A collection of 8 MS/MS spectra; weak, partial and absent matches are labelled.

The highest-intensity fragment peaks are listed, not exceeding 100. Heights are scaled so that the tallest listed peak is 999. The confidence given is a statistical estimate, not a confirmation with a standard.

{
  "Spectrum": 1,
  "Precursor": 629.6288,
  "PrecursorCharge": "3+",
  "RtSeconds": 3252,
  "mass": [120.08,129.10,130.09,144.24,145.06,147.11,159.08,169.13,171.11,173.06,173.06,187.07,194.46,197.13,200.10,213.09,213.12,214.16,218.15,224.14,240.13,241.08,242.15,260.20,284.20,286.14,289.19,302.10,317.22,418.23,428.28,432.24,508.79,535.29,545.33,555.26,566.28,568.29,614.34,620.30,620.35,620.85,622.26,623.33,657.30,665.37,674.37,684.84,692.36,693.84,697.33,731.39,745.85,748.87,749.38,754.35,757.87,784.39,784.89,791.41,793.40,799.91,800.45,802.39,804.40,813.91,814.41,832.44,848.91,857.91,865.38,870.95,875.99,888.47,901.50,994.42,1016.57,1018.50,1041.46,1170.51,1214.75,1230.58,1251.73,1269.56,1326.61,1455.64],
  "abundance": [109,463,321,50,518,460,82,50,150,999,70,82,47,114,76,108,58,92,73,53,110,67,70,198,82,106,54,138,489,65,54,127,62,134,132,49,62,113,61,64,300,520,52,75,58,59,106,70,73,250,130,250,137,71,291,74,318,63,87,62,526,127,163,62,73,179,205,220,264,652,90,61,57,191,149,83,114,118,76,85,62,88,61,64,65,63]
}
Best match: [Carbamyl]-EEAQRPDGETGELDGLK
Conf.: 0.90
Molecular formula: C76H123N23O33
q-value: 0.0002
Matched peaks:
129.10  y1-H2O
130.09  y1-NH3
145.06  a1
147.11  y1
159.08  int TG
171.11  int GL
173.06  b1
187.07  int GE
200.10  int AQ
213.09  int PD
260.20  y2
286.14  int LDG
302.10  b2
317.22  y3
432.24  y4
545.33  y5
657.30  b5
674.37  y6
684.84  y13-H2O²⁺
693.84  y13²⁺
731.39  y7
748.87  y14-H2O²⁺
754.35  b6
757.87  y14²⁺
784.39  y15-H2O²⁺
784.89  y15-NH3²⁺
793.40  y15²⁺
832.44  y8
848.91  y16-H2O²⁺
857.91  y16²⁺
1018.50  y10
1230.58  y12
1455.64  b13

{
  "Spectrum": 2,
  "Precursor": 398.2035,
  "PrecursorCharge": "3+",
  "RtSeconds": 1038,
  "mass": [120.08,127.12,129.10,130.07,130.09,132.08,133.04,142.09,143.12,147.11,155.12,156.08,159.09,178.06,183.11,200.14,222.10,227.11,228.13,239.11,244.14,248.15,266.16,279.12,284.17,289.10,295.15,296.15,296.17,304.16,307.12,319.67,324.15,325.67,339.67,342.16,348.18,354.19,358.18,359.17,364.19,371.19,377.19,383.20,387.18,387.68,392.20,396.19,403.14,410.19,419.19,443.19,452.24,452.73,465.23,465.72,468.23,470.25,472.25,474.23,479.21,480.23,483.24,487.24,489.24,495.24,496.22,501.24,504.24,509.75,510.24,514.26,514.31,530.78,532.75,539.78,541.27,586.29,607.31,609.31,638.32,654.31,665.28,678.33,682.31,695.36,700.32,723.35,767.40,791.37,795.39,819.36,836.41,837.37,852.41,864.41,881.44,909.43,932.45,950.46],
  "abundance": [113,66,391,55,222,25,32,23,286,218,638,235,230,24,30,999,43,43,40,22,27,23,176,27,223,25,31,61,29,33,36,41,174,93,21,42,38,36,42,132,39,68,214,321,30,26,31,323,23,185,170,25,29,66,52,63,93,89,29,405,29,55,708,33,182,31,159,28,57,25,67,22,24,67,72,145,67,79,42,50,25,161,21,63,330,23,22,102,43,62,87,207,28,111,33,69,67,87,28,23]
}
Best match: [Carbamidomethyl]-GISRDHWHK
Conf.: 0.85
Molecular formula: C52H77N19O14
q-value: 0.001
Matched peaks:
129.10  y1-H2O
130.09  y1-NH3
147.11  y1
159.09  imm W
200.14  a2
227.11  y3-NH3²⁺
228.13  b2
266.16  y2-H2O
284.17  y2
304.16  y4²⁺
359.17  int SRD
392.20  p-H2O³⁺
452.24  y3-H2O
470.25  y3
472.25  int ISRD
474.23  y7-H2O²⁺
483.24  y7²⁺
496.22  int SRDH
530.78  y8-H2O²⁺
539.78  y8²⁺
586.29  b5
607.31  y4
695.36  a6
723.35  b6
881.44  a7
909.43  b7

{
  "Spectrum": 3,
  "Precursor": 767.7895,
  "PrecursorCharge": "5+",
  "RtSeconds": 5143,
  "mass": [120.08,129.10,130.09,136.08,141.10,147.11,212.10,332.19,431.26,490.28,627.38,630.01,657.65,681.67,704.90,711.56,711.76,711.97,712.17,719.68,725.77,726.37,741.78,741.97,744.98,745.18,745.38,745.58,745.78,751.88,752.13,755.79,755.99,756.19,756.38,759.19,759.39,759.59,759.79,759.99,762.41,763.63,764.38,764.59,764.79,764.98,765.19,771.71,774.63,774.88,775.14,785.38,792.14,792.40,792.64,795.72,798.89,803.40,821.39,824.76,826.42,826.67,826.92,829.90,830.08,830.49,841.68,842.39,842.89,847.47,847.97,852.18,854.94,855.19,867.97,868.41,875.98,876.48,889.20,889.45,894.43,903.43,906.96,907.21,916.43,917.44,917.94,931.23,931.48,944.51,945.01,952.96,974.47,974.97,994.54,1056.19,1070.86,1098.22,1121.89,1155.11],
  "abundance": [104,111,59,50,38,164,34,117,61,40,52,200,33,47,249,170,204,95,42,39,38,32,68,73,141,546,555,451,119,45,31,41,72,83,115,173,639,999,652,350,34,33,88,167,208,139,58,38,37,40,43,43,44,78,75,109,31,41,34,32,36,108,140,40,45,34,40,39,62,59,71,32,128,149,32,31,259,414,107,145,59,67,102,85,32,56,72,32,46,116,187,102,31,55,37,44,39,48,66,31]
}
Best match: none found

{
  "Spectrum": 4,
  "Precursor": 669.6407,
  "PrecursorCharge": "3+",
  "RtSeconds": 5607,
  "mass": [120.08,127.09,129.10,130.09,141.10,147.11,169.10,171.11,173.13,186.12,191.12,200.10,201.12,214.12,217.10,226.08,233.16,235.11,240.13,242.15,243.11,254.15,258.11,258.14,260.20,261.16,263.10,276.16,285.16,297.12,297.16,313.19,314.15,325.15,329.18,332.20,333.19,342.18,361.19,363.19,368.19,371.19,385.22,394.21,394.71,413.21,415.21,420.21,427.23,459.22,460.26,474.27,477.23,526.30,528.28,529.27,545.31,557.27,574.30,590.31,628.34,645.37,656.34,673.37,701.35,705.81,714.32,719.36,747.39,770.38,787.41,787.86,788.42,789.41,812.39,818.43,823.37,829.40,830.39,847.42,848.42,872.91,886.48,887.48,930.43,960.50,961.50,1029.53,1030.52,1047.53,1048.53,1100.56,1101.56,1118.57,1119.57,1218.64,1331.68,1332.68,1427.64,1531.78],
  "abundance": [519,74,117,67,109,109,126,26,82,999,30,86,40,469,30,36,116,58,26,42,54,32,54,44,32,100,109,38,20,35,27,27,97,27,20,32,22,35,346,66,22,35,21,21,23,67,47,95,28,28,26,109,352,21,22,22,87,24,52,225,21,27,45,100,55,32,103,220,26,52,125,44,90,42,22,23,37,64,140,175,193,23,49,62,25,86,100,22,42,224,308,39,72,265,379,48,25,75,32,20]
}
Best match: FDVAFPDNNFATEEQLK with a sodium ion in place of a proton (+21.982 Da); the site is not settled
Conf.: 0.40
Matched peaks:
120.08  imm F
129.10  y1-H2O
130.09  y1-NH3
147.11  y1
235.11  a2
260.20  y2
263.10  b2
705.81  y12-NH3²⁺
714.32  y12²⁺
747.39  y6
787.86  y13²⁺
818.43  y7
823.37  y14²⁺
872.91  y15²⁺
930.43  y16²⁺
1427.64  y12

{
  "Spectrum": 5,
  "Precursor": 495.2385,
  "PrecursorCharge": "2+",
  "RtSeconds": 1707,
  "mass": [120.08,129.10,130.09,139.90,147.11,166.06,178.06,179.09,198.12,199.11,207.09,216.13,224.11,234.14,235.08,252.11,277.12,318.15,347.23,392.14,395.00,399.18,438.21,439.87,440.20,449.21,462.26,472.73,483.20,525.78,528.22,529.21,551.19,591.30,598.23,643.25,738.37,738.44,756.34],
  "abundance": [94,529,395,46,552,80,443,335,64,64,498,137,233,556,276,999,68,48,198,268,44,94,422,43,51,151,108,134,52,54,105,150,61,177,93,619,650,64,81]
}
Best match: [Carbamidomethyl]-GHFEDLSK
Conf.: 0.80
Not ruled out: GH[Carbamidomethyl]FEDLSK, 0.05
Matched peaks under the best match:
120.08  imm F
129.10  y1-H2O
130.09  y1-NH3
147.11  y1
216.13  y2-H2O
224.11  a2
234.14  y2
252.11  b2
277.12  int FE
347.23  y3
392.14  int FED
399.18  b3
438.21  y7²⁺
462.26  y4
528.22  b4
529.21  int HFED
591.30  y5
643.25  b5
738.37  y6
756.34  b6

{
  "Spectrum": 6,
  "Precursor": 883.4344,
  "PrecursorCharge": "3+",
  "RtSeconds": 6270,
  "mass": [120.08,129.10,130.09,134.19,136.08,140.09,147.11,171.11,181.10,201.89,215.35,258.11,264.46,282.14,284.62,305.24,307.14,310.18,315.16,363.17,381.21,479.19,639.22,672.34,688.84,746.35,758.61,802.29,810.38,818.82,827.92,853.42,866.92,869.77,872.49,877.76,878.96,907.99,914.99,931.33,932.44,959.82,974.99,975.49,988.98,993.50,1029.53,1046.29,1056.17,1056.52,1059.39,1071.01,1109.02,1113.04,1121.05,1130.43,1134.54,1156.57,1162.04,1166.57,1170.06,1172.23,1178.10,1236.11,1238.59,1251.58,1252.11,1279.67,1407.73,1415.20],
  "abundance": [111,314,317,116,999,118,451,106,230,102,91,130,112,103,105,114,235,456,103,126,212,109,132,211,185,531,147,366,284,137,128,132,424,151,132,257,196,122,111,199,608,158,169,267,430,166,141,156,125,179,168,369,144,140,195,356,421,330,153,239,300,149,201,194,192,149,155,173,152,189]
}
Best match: unknown

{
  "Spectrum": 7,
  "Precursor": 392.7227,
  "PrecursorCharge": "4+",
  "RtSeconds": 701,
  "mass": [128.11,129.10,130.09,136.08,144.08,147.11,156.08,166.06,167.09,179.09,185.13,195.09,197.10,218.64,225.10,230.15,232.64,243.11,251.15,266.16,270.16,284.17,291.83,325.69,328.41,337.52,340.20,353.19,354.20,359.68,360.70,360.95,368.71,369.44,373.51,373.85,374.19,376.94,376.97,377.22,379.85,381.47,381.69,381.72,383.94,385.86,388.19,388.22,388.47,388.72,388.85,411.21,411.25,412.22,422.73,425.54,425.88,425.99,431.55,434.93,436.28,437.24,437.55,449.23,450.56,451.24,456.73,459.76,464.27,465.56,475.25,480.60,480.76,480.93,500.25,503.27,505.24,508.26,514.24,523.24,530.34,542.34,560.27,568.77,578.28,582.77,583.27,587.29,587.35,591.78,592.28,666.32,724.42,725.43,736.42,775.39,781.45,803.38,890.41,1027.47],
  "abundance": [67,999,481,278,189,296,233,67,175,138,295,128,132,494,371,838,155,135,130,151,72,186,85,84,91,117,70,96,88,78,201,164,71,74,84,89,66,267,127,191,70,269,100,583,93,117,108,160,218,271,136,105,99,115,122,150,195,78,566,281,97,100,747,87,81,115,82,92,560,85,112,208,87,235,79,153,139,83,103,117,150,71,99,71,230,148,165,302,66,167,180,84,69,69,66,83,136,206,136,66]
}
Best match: LRGHVSHGH[Carbamidomethyl]GRIGK
Conf.: 0.55
Not ruled out: LRGHVSH[Carbamidomethyl]GHGRIGK, 0.20
Matched peaks under the best match:
129.10  y1-H2O
130.09  y1-NH3
147.11  y1
232.64  b4²⁺
325.69  b6²⁺
354.20  y6-NH3²⁺
388.22  p-H2O⁴⁺
388.47  p-NH3⁴⁺
388.72  p-NH3⁴⁺ iso1
422.73  b8²⁺
436.28  a4
451.24  y8-NH3²⁺
459.76  y8²⁺
464.27  b4
503.27  y9²⁺
530.34  y5
724.42  y6
781.45  y7

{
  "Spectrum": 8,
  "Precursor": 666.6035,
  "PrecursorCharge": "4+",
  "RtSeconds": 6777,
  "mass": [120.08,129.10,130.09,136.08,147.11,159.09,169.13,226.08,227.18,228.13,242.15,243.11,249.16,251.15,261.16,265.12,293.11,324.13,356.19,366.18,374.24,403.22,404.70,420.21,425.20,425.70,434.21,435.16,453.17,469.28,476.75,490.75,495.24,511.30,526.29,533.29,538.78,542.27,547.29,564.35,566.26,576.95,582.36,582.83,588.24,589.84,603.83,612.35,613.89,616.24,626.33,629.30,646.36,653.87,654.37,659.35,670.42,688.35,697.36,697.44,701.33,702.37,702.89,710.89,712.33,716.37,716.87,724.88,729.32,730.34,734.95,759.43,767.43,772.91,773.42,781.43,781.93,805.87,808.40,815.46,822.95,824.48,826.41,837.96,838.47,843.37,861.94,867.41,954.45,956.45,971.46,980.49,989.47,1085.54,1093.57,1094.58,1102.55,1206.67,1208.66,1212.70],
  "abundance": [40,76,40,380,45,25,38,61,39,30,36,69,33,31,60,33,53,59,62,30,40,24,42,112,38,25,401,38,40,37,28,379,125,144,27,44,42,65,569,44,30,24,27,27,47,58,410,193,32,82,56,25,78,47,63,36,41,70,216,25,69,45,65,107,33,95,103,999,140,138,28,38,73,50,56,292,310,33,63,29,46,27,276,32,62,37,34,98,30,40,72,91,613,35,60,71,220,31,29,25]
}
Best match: [Carbamyl]-QRVDSTHLLLQNLLYEADHLNK
Conf.: 0.85
Molecular formula: C116H187N35O37
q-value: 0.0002
Matched peaks:
129.10  y1-H2O
130.09  y1-NH3
136.08  imm Y
147.11  y1
227.18  int LL
228.13  int NL
242.15  int LQ
243.11  int QN
251.15  int HL
261.16  y2
265.12  int YE-CO
293.11  int YE
324.13  int ADH
356.19  int LQN
366.18  int DHL
374.24  y3
404.70  y7-H2O²⁺
425.20  b7-H2O²⁺
434.21  b7²⁺
453.17  int EADH
469.28  int LLQN
490.75  b8²⁺
495.24  y8²⁺
511.30  y4
538.78  b9-NH3²⁺
542.27  b4
547.29  b9²⁺
603.83  b10²⁺
626.33  y5
629.30  b5
659.35  b11-NH3²⁺
697.36  y6
712.33  b6-H2O
716.37  b12-NH3²⁺
716.87  b12-NH3²⁺ iso1
724.88  b12²⁺
730.34  b6
772.91  b13-NH3²⁺
773.42  b13-NH3²⁺ iso1
781.43  b13²⁺
781.93  b13²⁺ iso1
808.40  y7-H2O
826.41  y7
867.41  b7
971.46  y8-H2O
980.49  b8
989.47  y8
1093.57  b9
1094.58  b9 iso1
1102.55  y9
1206.67  b10

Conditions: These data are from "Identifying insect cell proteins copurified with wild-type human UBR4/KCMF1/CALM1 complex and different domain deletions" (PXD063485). Sample species: Trichoplusia ni. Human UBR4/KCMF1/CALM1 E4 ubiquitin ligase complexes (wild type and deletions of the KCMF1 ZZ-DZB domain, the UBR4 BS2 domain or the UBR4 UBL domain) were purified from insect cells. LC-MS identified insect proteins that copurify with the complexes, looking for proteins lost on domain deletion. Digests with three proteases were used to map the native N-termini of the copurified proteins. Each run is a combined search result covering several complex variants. Sample conditions: strain: High Five cells; material: purified recombinant human UBR4/KCMF1/CALM1 complex with copurified insect proteins; extract: HisTrap affinity and size-exclusion purification. Protein digestion was performed with trypsin. Spectra were acquired by HCD fragmentation; the instrument was Orbitrap Exploris 480.